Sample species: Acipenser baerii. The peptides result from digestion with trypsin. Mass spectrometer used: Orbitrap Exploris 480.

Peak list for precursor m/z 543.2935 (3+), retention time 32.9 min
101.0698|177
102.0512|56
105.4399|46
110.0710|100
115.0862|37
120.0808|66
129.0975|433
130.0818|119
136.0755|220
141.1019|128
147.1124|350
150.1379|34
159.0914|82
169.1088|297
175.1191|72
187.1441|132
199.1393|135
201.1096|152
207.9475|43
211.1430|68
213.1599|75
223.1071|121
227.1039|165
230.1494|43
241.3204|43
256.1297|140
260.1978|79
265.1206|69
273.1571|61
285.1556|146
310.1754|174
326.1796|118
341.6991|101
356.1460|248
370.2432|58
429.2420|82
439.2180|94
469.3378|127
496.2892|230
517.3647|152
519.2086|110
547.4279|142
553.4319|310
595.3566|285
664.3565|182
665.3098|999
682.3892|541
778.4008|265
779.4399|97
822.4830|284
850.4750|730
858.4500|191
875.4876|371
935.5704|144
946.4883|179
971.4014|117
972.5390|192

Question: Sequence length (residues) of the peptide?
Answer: The peptide is 14 residues long.

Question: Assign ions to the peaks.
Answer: {"immonium Y": 136.0755, "y1": 147.1124, "b3-H2O++": 175.1191, "int. LP": 211.1430, "int. PE": 227.1039, "int. SPA": 256.1297, "y2": 310.1754, "b6++": 341.6991, "int. PEE": 356.1460, "y3": 439.2180, "b4": 496.2892, "int. PEEY": 519.2086, "b5": 595.3566, "y5": 665.3098, "b6": 682.3892, "y6": 778.4008, "b7": 779.4399, "a8": 822.4830, "b8": 850.4750, "y8": 946.4883}

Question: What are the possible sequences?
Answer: IRPEVSPALPEEYK
Confidence in the match: very high, 99%

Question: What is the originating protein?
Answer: 2',3'-cyclic-nucleotide 3'-phosphodiesterase (CNP, A0AAD8FWV1, Acipenser oxyrinchus), residues 95 to 108.

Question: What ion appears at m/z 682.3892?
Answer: It is b6 at m/z 682.3892: the first 6 residues (IRPEVS), charge 1+.

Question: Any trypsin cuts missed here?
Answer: Zero missed sites.